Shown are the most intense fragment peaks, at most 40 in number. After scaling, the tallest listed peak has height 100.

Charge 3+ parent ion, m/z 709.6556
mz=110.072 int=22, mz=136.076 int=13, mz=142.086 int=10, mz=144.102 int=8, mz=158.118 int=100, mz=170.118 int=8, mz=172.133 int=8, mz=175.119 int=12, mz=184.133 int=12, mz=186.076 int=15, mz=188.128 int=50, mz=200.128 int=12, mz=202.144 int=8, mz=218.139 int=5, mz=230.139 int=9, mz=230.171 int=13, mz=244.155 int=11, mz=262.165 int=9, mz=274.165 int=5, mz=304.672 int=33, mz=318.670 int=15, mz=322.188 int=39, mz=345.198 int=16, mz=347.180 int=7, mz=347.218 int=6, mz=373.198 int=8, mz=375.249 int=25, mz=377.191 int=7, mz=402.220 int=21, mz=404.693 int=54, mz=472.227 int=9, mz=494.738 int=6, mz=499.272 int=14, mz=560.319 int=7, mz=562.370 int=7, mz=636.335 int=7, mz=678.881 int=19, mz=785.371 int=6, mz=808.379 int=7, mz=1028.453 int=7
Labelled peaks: 175.119 y1 +R; 322.188 y2 +F; 785.371 y7; 1028.453 y10 +GGE; 345.198 b1 +(+229.16)-D; 402.220 b2 +G; 499.272 b3 +P; 636.335 b4 +H; 318.670 b4^2; 347.180 b5^2 +G; 808.379 b6 +D; 404.693 b6^2; 110.072 H immonium; 136.076 Y immonium; 230.171 tag ion
Potential peptides:
  (+229.16)-DGPHGDYQGGEGPGHDFR (confidence 0.99)
Precursor error: +2.1 ppm | Matched intensity: 39% | Bonds covered: 10 of 17 | Source protein: RNA binding motif protein 6 (Rbm6, S4R1W5) | Organism: Mus musculus | Neutral mass: 2125.945 Da

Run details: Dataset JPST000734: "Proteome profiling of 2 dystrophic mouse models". Derived from Mus musculus. The protease here was trypsin. Peptides were fragmented with HCD and the spectra were recorded on Q Exactive.